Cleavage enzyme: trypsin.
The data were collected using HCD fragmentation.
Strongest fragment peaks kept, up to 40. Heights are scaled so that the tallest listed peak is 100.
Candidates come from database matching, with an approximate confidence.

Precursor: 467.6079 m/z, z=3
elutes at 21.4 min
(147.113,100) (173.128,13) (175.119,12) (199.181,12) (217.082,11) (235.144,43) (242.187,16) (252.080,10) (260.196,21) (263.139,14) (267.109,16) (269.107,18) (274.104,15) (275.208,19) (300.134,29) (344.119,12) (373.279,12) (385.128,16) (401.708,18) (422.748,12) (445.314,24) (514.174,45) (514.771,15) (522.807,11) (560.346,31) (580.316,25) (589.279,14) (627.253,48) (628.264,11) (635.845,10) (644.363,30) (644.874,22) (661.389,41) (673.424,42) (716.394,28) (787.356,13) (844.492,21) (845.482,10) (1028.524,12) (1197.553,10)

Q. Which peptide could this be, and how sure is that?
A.
1. IKDSIKNNDLLK 0.99

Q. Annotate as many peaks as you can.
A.
* 147.113 = y1
* 242.187 = b2
* 260.196 = y2
* 344.119 = int. NND
* 373.279 = y3
* 422.748 = y7 2+
* 514.771 = b9 2+
* 522.807 = y9 2+
* 580.316 = y10 2+
* 635.845 = y11-NH3 2+
* 644.363 = y11 2+
* 716.394 = y6
* 844.492 = y7
* 1028.524 = b9
Another precursor seems to contribute: SC[+57.0215]HELITDGLKK [z=3] - y2 275.208, b3 385.128, y4 445.314, b4 514.174, b5 627.253, y6 661.389